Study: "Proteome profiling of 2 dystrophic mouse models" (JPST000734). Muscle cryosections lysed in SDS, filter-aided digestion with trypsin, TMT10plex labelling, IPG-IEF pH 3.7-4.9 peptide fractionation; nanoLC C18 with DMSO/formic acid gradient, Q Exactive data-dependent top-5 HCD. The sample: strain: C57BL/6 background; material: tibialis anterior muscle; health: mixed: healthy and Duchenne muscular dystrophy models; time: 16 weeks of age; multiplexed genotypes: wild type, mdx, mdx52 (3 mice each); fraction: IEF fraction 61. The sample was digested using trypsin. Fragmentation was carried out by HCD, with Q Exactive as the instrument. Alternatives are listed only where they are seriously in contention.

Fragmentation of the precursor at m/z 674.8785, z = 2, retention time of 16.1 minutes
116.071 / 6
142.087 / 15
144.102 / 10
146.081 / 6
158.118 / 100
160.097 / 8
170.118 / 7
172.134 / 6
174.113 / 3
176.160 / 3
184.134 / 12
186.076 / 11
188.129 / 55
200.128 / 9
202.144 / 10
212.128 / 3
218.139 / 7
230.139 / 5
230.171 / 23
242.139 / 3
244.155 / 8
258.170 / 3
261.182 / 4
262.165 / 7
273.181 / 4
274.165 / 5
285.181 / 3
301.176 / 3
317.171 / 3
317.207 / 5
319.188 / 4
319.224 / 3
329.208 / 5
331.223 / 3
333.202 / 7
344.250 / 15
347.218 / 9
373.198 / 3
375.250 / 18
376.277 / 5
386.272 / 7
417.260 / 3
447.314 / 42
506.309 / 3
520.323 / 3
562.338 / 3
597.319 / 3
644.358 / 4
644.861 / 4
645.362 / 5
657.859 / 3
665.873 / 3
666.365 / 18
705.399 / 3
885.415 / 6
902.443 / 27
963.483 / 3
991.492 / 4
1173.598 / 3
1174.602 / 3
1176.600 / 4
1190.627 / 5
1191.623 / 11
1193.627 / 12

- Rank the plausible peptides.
  1. (+229.16)-REEE(+14.02)DAK(+229.16) - 0.90

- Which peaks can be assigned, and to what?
  447.31 [y2] | 902.44 [b5] | 230.17 [cleaved tag] | 666.37 [prec-NH3++] | 386.27 [b1] | 885.42 [b5-NH3] | 376.28 [y1] | 644.36 [b3] | 705.40 [y4] | 963.48 [y6] | 562.34 [y3] | 665.87 [prec-H2O++]